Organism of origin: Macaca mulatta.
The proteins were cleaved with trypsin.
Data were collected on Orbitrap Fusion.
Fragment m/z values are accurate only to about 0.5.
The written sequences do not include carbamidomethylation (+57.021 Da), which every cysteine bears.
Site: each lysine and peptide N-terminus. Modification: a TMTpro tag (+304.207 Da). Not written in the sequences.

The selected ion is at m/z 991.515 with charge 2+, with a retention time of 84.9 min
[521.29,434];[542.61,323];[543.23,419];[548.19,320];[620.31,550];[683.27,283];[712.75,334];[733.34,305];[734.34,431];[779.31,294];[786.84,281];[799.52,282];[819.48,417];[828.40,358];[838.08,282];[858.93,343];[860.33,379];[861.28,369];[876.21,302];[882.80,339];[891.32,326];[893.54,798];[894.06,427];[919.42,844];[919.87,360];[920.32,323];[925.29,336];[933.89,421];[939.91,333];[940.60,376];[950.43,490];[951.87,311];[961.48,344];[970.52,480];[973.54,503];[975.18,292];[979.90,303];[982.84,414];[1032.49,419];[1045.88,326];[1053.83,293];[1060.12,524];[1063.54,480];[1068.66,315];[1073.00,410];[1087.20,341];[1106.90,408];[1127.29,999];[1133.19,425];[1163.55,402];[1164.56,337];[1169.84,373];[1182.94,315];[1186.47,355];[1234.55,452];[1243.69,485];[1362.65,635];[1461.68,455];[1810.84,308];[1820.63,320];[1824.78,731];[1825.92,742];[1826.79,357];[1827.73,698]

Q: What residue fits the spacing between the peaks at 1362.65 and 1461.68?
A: Observed difference: 99.03. Matching residue: valine (V). Residue mass: 99.07.

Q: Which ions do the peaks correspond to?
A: [(521.29, "b(2)"), (620.31, "b(3)"), (734.34, "y(6)"), (786.84, "y(14)-H2O^2"), (819.48, "b(5)"), (919.42, "y(8)"), (950.43, "b(6)"), (982.84, "parent-H2O^2"), (1032.49, "y(9)"), (1063.54, "b(7)"), (1163.55, "y(10)"), (1164.56, "y(10) M+1"), (1234.55, "y(11)"), (1362.65, "y(12)"), (1461.68, "y(13)")]

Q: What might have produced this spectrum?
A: SEVQAMLGQSTEELR
Confidence: 99%
Could also be: none found

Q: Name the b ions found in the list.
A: b2, b3, b5, b6 and b7.